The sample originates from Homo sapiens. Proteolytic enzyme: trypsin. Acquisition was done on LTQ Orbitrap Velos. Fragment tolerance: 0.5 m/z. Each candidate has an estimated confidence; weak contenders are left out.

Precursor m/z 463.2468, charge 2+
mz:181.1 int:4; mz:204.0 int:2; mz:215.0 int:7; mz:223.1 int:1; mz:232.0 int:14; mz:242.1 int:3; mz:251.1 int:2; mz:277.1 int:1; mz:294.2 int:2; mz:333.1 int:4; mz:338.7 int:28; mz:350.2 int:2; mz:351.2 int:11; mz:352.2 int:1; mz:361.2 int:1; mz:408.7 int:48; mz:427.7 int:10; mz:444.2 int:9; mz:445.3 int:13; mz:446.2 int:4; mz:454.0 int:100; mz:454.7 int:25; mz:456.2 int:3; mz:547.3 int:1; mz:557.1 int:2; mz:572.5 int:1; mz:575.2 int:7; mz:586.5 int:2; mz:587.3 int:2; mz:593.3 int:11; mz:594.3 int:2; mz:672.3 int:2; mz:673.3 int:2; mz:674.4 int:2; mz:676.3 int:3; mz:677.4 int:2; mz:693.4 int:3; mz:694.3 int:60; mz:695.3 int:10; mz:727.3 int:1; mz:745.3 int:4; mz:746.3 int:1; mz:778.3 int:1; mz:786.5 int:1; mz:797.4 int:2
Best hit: AC[Carbamidomethyl]TELGIR[Label:13C(6)]
Probability: 99%
Other possibilities: none close
PTMs: carbamidomethylation on C2 and a heavy SILAC label on R8 | Chemical formula: C31[13C]6H66N12O13S | Monoisotopic mass: 924.4794 Da | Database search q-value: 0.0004 | Protein: Pyruvate carboxylase, mitochondrial (PC, P11498) | Taxon: Homo sapiens | Measured neutral mass: 924.479 Da
Peak labels:
m/z 181.1: y(1) +R[Label:13C(6)]
m/z 294.2: y(2) +I
m/z 351.2: y(3) +G
m/z 593.3: y(5) +EL
m/z 694.3: y(6) +T
m/z 427.7: y(7)²⁺ +C[Carbamidomethyl]
m/z 232.0: b(2) +AC[Carbamidomethyl]
m/z 333.1: b(3) +T
m/z 575.2: b(5) +EL
m/z 745.3: b(7) +GI
m/z 676.3: y(6)-H2O
m/z 338.7: y(6)-H2O²⁺
m/z 215.0: b(2)-NH3
m/z 444.2: b(4)-H2O
m/z 557.1: b(5)-H2O
m/z 454.0: precursor-H2O²⁺
m/z 352.2: y(3) 13C
m/z 594.3: y(5) 13C
m/z 695.3: y(6) 13C
m/z 746.3: b(7) 13C